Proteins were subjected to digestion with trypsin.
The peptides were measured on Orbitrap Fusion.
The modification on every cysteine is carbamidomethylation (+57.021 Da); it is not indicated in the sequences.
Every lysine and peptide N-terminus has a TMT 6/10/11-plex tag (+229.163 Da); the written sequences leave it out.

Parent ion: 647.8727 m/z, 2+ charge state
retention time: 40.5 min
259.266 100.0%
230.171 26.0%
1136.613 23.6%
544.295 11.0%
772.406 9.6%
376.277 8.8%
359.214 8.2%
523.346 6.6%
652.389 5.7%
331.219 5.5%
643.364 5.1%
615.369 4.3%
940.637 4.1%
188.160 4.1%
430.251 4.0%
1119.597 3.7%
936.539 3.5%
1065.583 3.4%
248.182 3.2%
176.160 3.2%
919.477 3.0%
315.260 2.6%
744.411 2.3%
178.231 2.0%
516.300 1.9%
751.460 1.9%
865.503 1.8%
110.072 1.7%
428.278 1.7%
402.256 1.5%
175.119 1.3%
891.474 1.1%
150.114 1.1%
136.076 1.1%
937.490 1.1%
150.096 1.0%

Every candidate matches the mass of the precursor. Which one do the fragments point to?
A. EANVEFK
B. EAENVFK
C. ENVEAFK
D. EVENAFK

Selected: A, EANVEFK.

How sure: 99%
Interpreted peaks:
y1	376.277
y2	523.346
y3	652.389
y4	751.460
y5	865.503
y6	936.539
b1	359.214
b2	430.251
b3	544.295
b4	643.364
b5	772.406
b6	919.477
a1	331.219
a2	402.256
a3	516.300
a4	615.369
a5	744.411
cleaved tag	230.171